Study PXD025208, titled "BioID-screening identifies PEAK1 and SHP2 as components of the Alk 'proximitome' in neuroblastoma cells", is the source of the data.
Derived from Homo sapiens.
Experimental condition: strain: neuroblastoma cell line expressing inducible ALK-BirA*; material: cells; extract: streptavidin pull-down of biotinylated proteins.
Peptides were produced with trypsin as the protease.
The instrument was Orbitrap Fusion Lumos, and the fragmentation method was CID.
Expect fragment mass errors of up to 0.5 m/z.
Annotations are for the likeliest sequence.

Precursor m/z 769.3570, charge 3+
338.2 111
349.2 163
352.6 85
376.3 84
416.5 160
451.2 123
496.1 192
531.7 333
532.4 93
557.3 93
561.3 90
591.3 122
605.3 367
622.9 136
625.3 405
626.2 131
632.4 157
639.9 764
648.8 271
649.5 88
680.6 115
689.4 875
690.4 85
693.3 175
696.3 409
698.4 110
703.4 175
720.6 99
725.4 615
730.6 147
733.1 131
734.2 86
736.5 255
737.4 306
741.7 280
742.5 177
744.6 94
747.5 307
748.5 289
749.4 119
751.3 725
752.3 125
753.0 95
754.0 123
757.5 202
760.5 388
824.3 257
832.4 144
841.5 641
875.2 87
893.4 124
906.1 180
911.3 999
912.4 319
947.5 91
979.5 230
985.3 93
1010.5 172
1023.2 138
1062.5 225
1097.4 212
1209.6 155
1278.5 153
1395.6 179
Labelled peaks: y3 = 349.2, y4 = 496.1, y5 = 625.3, y6 = 696.3, y7 = 824.3, y8 = 911.3, y9 = 1010.5, y10 = 1097.4, y11++ = 622.9, b1 = 376.3, b3 = 561.3, b4 = 632.4, b5 = 703.4, b6 = 832.4, b7 = 947.5, b8 = 1062.5, b8++ = 531.7, b9 = 1209.6, b9++ = 605.3, b10++ = 648.8, b11 = 1395.6, b11++ = 698.4, b12++ = 741.7, b14++ = 841.5, b15++ = 906.1, b16++ = 979.5, b17++ = 1023.2, b10-H2O = 1278.5, b10-H2O++ = 639.9, b11-H2O++ = 689.4, b12-H2O++ = 733.1, y5 iso1 = 626.2, y8 iso1 = 912.4
Sequences that fit:
- [TMTpro]-AANAAEN[Deamidated]DFSVSQAEM[Oxidation]SSR: 0.98
Modified residues: a TMTpro tag on the N-terminus, deamidation on N7 and oxidation on M16; Elemental formula: C87[13C]7H149N25[15N]2O38S; Calculated monoisotopic mass: 2305.0453 Da; Mass error: +1.7 ppm; Share of listed intensity explained: 62%; Cleavages seen: 16 of 18; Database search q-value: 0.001; Protein: ATP-binding cassette sub-family F member 1 (ABCF1, Q8NE71); Order taken from the database: A2-N3, S18-R19